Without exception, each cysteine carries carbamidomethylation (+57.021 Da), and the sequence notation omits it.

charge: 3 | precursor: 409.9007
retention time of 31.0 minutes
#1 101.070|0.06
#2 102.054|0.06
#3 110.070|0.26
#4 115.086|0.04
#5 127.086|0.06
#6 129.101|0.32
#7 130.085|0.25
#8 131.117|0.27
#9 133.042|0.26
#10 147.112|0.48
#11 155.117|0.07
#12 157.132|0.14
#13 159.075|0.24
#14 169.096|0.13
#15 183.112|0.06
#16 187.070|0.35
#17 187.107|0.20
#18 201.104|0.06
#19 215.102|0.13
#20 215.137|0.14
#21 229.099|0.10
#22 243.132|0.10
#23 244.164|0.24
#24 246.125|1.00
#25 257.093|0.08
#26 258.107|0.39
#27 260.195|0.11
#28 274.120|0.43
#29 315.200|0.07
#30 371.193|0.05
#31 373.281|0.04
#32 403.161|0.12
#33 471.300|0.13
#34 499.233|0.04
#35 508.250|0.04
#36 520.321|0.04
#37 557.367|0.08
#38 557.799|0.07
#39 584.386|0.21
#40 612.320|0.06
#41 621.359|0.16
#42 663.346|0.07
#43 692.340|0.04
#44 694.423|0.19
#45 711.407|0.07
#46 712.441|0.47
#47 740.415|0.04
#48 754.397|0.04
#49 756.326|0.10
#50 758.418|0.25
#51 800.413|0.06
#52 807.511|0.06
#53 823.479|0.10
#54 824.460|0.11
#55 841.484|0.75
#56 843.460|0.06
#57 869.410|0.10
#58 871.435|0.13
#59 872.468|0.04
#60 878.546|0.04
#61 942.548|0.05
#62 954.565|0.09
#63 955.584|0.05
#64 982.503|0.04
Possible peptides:
#1 ICLEQLRAPK (99%)
Chemical formula: C53H94N16O15S | Calculated monoisotopic mass: 1226.6805 Da | Error: -0.2 ppm | Observed mass: 1226.680 Da
Peak identities:
y1	147.112
y2	244.164
y3	315.200
y4	471.300
y5	584.386
y6	712.441
y7	841.484
y8	954.565
y9++	557.799
b2	274.120
y1-H2O	129.101
y1-NH3	130.085
y7-H2O	823.479
y7-NH3	824.460
a2	246.125
AP internal	169.096
LE-CO internal	215.137
LE internal	243.132
EQ internal	258.107
LEQ internal	371.193
CLE internal	403.161
immonium Q	101.070
immonium E	102.054
immonium C(cam)	133.042

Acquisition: Sample from Homo sapiens. The proteins had been digested by trypsin. The technique used to fragment the peptides was HCD.